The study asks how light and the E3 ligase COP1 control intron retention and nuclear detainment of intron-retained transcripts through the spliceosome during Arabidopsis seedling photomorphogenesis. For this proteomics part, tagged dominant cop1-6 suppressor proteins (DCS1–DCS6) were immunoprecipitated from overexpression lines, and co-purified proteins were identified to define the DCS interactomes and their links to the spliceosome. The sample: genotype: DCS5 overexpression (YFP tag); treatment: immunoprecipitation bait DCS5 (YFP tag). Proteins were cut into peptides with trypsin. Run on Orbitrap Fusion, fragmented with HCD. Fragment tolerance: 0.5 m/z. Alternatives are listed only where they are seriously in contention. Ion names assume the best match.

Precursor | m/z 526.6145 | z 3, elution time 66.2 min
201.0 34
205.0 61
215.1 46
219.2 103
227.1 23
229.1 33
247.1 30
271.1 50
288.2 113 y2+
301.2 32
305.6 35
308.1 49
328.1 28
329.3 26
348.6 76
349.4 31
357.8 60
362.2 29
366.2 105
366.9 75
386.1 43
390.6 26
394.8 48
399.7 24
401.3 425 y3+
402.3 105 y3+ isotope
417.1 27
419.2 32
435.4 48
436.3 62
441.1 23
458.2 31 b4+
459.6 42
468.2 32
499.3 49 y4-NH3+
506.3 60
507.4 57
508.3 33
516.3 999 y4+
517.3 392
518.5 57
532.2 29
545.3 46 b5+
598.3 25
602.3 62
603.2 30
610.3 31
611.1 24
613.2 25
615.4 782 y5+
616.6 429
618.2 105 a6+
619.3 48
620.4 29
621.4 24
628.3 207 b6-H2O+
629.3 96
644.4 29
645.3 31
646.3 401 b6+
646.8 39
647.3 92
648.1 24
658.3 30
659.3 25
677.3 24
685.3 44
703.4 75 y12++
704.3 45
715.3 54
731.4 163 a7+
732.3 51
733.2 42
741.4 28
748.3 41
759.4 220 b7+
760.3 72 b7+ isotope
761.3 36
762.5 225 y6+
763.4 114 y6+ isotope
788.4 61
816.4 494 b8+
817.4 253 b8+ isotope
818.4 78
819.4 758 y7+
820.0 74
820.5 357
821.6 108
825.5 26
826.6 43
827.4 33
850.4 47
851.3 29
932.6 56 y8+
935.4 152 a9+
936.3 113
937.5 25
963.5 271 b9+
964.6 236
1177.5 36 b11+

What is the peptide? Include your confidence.
GDRESTLGFVDLLR (secure, 99%)